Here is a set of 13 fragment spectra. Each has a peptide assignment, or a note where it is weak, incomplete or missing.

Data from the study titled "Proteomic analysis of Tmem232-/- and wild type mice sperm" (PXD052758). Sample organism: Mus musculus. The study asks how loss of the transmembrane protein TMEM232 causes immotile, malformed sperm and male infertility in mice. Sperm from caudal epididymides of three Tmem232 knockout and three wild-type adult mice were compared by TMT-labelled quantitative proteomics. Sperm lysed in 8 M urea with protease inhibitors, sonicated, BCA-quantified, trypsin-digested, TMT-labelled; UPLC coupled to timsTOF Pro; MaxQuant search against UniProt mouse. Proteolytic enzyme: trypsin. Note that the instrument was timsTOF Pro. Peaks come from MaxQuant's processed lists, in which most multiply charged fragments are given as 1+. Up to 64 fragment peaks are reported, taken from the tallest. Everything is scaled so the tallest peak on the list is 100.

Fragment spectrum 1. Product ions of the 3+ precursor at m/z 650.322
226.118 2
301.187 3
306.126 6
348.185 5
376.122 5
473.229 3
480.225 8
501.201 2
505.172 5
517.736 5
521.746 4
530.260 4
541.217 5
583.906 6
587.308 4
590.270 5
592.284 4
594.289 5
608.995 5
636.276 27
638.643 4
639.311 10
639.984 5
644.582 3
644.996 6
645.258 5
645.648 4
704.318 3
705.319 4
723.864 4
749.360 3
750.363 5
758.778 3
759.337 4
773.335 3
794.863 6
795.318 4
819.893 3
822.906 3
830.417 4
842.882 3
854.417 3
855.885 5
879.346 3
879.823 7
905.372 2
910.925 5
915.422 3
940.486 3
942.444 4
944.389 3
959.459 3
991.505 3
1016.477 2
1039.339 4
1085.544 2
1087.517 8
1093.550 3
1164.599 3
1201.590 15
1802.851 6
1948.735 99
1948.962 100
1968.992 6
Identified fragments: 348.185 is y3 | 636.276 is y5 | 749.360 is y6 | 910.925 is y16(2+) | 959.459 is b9 | 480.225 is b9(2+) | 1087.517 is b10 | 1802.851 is b16 | 530.260 is y9-18(2+) | 854.417 is b8-18 | 942.444 is b9-17 | 592.284 is b11-17(2+) | 1948.962 is p
ID: KGYELHGSSQLIC(+57.02)QSNK
Est. probability: 0.90

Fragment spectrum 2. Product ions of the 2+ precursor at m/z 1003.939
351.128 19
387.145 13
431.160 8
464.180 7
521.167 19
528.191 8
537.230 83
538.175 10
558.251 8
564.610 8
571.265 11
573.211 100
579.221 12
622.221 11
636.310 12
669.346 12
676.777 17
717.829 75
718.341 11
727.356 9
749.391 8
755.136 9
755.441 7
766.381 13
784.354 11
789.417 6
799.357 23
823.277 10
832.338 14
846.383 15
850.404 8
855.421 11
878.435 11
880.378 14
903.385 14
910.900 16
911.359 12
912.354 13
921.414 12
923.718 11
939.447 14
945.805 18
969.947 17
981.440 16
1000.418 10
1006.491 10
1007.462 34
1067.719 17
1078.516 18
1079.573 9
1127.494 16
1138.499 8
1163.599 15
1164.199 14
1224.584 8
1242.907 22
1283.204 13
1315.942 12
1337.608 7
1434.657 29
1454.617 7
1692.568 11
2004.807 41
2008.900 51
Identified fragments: 537.230 is y5 | 636.310 is y6 | 749.391 is y7 | 878.435 is y8 | 1007.462 is y9 | 1078.516 is y10 | 1337.608 is y12 | 1434.657 is y13 | 717.829 is y13(2+) | 846.383 is y15(2+) | 910.900 is y16(2+) | 573.211 is b5 | 1000.418 is b9 | 911.359 is b8-18 | 912.354 is b8-17
ID: GEEQEPMQAEELVMDSGK
Est. probability: 0.99

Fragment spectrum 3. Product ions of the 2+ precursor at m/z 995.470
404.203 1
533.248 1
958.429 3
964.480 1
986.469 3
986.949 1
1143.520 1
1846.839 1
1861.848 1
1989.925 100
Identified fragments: 533.248 is y4 | 958.429 is b7 | 1143.520 is b9 | 986.469 is p-18(2+) | 986.949 is p-17(2+) | 1989.925 is p
ID: LWREEEDGQWKEEQK
Est. probability: 0.60
Runners-up: anything else, 0.40

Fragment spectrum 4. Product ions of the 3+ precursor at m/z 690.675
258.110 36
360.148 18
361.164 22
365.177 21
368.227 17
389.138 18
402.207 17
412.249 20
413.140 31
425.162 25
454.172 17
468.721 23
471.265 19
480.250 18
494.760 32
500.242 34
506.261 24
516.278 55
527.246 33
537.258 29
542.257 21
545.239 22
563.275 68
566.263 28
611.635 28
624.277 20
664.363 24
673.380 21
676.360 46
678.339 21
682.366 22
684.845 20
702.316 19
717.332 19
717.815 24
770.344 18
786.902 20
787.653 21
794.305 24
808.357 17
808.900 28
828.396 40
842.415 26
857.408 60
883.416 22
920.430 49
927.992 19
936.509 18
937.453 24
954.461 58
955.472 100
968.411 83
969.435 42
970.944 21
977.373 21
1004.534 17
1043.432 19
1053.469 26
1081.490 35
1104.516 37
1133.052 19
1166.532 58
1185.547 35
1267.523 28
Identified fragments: 500.242 is y4 | 857.408 is y8 | 954.461 is y9 | 542.257 is y10(2+) | 828.396 is y16(2+) | 516.278 is b5 | 468.721 is y9-18(2+) | 1166.532 is y11-18
ID: FGPLTAEGITEPTNAADHTK
Est. probability: 0.90

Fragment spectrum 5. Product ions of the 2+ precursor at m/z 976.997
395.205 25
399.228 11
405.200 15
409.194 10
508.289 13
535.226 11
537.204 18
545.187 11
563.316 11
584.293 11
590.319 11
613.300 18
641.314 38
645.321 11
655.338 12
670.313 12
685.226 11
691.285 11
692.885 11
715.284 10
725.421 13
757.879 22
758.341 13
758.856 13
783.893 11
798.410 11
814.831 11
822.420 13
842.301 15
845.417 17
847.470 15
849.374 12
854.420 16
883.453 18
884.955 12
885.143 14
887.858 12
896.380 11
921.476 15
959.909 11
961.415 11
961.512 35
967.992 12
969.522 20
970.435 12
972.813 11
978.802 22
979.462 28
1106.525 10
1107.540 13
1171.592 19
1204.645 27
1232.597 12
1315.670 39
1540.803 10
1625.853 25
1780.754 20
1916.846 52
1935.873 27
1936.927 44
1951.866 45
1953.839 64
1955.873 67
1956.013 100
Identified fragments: 395.205 is y3 | 508.289 is y4 | 847.470 is y7 | 961.512 is y8 | 1204.645 is y11 | 1106.525 is b10 | 1315.670 is y12-17 | 967.992 is p-18(2+)
ID: VIFTC(+57.02)QATANPEILGYR
Est. probability: 0.90

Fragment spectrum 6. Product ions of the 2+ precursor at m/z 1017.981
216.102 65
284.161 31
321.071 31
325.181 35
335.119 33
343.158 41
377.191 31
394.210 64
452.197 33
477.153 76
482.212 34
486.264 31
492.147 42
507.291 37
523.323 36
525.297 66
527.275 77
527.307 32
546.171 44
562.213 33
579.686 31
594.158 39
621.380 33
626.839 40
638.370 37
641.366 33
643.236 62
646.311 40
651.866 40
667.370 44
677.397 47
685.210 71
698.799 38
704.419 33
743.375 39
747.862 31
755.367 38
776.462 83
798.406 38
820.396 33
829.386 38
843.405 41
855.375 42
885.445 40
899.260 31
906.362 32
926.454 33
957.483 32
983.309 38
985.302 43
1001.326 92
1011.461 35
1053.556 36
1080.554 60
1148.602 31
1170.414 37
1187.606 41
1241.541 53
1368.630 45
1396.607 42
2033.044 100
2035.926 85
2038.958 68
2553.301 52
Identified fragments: 527.275 is y5 | 477.153 is b4 | 1001.326 is b8 | 983.309 is b8-18
ID: NAMC(+57.02)C(+57.02)YNSPAIILPVSQP
Est. probability: 0.60
Runners-up: anything else, 0.40

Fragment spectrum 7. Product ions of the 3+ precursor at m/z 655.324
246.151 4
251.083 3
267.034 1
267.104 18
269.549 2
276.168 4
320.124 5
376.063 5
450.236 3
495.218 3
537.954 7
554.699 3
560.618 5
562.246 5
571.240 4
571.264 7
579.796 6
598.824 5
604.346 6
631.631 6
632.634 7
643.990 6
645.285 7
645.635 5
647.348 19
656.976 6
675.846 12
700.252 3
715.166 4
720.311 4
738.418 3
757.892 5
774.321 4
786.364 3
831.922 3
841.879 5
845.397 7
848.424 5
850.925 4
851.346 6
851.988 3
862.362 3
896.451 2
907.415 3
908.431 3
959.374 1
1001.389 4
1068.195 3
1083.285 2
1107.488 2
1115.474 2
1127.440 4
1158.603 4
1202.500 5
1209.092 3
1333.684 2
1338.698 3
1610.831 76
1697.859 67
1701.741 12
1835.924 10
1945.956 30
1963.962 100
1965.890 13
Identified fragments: 276.168 is y2 | 450.236 is y8(2+) | 598.824 is y11(2+) | 647.348 is y12(2+) | 1610.831 is y15 | 1697.859 is y16 | 267.104 is b2 | 1333.684 is y13-17 | 1963.962 is p
ID: EHSPYGPSPLGRPPSETR
Est. probability: 0.90

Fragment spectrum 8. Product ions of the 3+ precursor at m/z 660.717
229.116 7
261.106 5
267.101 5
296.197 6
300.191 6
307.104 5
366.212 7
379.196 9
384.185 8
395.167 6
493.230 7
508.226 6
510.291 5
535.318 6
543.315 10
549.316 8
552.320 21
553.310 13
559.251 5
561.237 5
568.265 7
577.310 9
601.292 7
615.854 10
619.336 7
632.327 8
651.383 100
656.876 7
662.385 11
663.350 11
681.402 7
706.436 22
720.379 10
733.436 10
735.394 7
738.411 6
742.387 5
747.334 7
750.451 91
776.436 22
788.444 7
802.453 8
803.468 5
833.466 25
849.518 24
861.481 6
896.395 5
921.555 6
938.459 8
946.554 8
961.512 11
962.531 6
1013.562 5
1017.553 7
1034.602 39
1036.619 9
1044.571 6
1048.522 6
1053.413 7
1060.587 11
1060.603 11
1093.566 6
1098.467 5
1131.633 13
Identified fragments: 552.320 is y4 | 651.383 is y5 | 750.451 is y6 | 849.518 is y7 | 1034.602 is y10 | 549.316 is b5 | 663.350 is b6 | 776.436 is b7 | 833.466 is b8 | 946.554 is b9 | 1060.587 is b11 | 1131.633 is b12 | 615.854 is b13(2+) | 733.436 is y6-17 | 656.876 is b14-17(2+) | 300.191 is internal VVT
ID: VALQHNLGLGGAVVVTLYR
Est. probability: 0.99

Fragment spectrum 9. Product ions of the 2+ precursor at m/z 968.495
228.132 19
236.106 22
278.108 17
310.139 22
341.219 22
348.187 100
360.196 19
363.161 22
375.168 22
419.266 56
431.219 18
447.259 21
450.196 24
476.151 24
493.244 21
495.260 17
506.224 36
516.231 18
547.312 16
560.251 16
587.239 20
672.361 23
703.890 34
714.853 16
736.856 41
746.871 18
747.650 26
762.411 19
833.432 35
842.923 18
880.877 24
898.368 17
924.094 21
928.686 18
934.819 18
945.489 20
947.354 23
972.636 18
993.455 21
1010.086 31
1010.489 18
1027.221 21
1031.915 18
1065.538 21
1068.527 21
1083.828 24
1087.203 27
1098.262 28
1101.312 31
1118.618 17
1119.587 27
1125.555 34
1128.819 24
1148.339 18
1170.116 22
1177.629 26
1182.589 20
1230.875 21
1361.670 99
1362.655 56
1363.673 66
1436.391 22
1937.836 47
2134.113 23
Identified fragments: 833.432 is y7 | 993.455 is y8 | 1361.670 is y12 | 348.187 is b3 | 447.259 is b4 | 672.361 is b6 | 736.856 is y13-17(2+) | 842.923 is y15-17(2+) | 419.266 is a4 | 341.219 is internal LVQ | 375.168 is internal TLC(+57.02)
ID: SFLVQPGTLC(+57.02)WVTGWGK
Est. probability: 0.90

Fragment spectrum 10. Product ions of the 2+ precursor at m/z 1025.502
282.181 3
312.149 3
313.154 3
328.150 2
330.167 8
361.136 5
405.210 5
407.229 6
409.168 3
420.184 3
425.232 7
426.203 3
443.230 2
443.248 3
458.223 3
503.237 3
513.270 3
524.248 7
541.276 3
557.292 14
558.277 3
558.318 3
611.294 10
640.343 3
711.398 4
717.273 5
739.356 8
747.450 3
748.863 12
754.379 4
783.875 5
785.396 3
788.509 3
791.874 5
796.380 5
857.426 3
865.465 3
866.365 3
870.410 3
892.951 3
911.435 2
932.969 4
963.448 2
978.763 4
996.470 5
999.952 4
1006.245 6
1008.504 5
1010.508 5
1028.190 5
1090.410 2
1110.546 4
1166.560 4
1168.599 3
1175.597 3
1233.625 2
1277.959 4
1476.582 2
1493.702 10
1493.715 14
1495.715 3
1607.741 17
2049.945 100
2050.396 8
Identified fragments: 611.294 is y4 | 739.356 is y5 | 1166.560 is y9 | 1493.702 is y12 | 1607.741 is y13 | 330.167 is b3 | 443.248 is b4 | 557.292 is b5 | 328.150 is internal PET
ID: ETVINPETGEQIQSWYR
Est. probability: 0.90

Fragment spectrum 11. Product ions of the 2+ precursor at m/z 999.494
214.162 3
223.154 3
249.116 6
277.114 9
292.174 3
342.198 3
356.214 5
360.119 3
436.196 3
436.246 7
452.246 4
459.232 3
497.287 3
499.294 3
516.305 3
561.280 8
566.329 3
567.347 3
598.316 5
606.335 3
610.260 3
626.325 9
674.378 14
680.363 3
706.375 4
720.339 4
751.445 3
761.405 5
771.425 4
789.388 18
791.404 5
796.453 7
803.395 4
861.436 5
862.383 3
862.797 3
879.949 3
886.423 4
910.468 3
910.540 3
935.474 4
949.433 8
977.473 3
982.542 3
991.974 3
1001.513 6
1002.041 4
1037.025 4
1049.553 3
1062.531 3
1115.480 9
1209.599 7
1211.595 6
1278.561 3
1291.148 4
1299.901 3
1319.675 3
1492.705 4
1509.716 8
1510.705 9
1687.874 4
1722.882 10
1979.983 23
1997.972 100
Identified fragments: 516.305 is y4 | 674.378 is y6 | 949.433 is y8 | 1062.531 is y9 | 1509.716 is y12 | 861.436 is y14(2+) | 277.114 is b2 | 626.325 is b5 | 789.388 is b6 | 1049.553 is b8 | 1209.599 is b9 | 499.294 is y4-17 | 1492.705 is y12-17 | 803.395 is y13-17(2+) | 1997.972 is p | 342.198 is internal VEI | 497.287 is internal FVLH | 561.280 is internal LHYF
ID: EFVLHYFLC(+57.02)DGTVEIR
Est. probability: 0.99

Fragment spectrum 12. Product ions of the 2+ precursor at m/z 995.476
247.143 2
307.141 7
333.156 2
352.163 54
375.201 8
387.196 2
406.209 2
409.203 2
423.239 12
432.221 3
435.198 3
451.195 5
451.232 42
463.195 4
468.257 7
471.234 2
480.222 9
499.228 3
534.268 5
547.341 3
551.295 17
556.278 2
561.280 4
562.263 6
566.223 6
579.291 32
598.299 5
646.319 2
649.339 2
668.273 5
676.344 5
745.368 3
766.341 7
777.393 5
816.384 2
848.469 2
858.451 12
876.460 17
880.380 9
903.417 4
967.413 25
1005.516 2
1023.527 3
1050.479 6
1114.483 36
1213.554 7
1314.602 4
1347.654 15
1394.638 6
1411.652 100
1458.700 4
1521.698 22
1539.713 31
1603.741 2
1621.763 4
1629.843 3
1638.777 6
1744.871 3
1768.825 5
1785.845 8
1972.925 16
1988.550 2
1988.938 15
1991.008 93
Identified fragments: 451.195 is y3 | 566.223 is y4 | 766.341 is y6 | 880.380 is y7 | 967.413 is y8 | 1114.483 is y9 | 1213.554 is y10 | 1314.602 is y11 | 1411.652 is y12 | 1539.713 is y13 | 1638.777 is y14 | 1785.845 is y15 | 352.163 is b3 | 451.232 is b4 | 579.291 is b5 | 676.344 is b6 | 777.393 is b7 | 876.460 is b8 | 1023.527 is b9 | 387.196 is y3-64 | 816.384 is y7-64 | 903.417 is y8-64 | 1050.479 is y9-64 | 1347.654 is y12-64 | 1521.698 is y13-18 | 1621.763 is y14-17 | 1768.825 is y15-17 | 561.280 is b5-18 | 562.263 is b5-17 | 858.451 is b8-18 | 1005.516 is b9-18 | 423.239 is a4 | 551.295 is a5 | 848.469 is a8 | 247.143 is internal FV | 375.201 is internal FVQ | 646.319 is internal PTVFSN
ID: GFFVQPTVFSNVTDEM(+15.99)R
Est. probability: 0.99

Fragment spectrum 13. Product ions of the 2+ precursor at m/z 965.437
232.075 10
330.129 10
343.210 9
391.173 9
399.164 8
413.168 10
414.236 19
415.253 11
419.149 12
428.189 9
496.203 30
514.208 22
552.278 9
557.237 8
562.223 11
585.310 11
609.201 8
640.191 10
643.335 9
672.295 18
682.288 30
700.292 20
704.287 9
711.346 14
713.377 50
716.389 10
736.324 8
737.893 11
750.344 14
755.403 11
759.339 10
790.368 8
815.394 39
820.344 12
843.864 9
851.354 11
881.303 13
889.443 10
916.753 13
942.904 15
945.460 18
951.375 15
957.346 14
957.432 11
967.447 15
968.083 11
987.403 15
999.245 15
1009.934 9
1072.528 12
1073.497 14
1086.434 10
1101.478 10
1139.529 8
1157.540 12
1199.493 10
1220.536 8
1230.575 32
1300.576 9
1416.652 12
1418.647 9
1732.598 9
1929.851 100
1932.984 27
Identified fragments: 343.210 is y3 | 713.377 is y7 | 1072.528 is y10 | 1230.575 is y12 | 1416.652 is y13 | 413.168 is b4 | 514.208 is b5 | 700.292 is b6 | 987.403 is b9 | 750.344 is y14-18(2+) | 496.203 is b5-18 | 682.288 is b6-18 | 1199.493 is b11-18 | 672.295 is a6 | 1929.851 is p
ID: DPAETWGTEETPAMAPAR
Est. probability: 0.90